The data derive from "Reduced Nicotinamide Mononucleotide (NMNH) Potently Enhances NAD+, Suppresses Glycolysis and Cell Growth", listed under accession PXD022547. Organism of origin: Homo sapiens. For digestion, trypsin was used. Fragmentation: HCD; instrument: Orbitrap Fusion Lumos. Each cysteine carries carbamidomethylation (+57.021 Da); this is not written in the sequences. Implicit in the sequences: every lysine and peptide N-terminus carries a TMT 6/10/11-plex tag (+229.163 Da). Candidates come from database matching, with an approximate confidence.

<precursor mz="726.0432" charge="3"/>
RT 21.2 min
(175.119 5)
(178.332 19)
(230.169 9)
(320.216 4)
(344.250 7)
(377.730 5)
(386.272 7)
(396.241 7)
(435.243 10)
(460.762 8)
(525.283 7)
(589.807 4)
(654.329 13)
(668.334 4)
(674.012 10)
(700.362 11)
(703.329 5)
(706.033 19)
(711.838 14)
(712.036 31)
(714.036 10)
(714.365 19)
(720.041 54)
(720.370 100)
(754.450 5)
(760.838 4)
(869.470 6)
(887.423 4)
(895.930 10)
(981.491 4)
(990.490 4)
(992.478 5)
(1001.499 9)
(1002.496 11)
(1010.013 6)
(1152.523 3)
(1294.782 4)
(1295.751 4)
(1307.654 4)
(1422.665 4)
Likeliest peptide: RPRDDEEEEQKMR
Confidence in the match: high, 99%
Modifications: only the fixed ones
Calculated mass: 2175.1108 Da
Precursor error: -1.4 ppm
Bond coverage: 9 of 12
Protein match: Beta-catenin-like protein 1 (CTNNBL1, Q8WYA6)
Position in protein: 17-29
Neutral mass: 2175.108 Da
Order taken from the database: P2-R3, Q10-M12
Annotated peaks:
y1 175.12
whole tag 230.17
b3++ 320.22
b4++ 377.73
b1 386.27
y4++ 396.24
b5++ 435.24
y5++ 460.76
y6++ 525.28
y7++ 589.81
y8++ 654.33
y9-NH3++ 703.33
y9++ 711.84
precursor-H2O+++ 720.04
precursor-NH3+++ 720.37
b4 754.45
y10-NH3++ 760.84
b5 869.47
y12-NH3++ 887.42
y12++ 895.93
b6-NH3 981.49
b12++ 1001.50
y8 1307.65
y9 1422.67